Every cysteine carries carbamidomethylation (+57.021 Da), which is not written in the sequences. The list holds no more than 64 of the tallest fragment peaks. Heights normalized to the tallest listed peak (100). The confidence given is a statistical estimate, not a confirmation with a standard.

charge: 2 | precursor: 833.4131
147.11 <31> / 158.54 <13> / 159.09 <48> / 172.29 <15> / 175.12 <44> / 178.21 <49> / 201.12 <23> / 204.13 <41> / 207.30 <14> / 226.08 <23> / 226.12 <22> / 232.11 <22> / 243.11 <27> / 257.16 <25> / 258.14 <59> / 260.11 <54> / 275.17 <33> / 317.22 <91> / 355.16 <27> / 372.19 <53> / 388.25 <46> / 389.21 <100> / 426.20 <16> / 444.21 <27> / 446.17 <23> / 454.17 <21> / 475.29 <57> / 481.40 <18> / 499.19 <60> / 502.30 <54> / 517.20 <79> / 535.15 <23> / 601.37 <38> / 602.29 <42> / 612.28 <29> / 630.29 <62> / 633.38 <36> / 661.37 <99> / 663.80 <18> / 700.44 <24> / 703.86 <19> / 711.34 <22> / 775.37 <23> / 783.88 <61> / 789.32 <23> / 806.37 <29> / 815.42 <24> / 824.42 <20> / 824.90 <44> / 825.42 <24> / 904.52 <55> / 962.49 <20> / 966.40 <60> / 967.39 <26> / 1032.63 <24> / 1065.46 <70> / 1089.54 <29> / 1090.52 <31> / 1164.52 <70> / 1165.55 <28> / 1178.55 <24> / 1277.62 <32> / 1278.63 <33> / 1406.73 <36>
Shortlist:
1. VCGDSDKGFVVINQK (99%)
Elemental formula: C71H116N20O24S; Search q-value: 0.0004; Protein match: T-complex protein 1 subunit zeta (CCT6A, P40227); Position in protein: 281-295; Species: Homo sapiens; Residues the ladder does not order: G3-D6, G8-F9
Peak assignments:
mz,ion
147.11,y1
275.17,y2
389.21,y3
502.30,y4
601.37,y5
700.44,y6
904.52,y8
1032.63,y9
1406.73,y13
703.86,y13²⁺
783.88,y14²⁺
260.11,b2
966.40,b9
1065.46,b10
1164.52,b11
1277.62,b12
257.16,y2-H2O
258.14,y2-NH3
372.19,y3-NH3
775.37,y14-NH3²⁺
232.11,a2
824.42,precursor-H2O²⁺
824.90,precursor-NH3²⁺
243.11,internal NQ
1278.63,b12 iso1

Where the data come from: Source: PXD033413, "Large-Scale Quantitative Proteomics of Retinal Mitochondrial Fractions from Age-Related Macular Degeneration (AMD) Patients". The sample comes from Homo sapiens. The sample: material: retinal pigment epithelium, organelle-enriched fraction; clinical group: no AMD (Minnesota Grading System stage 1). Digestion: trypsin. MS used: Orbitrap Fusion Lumos.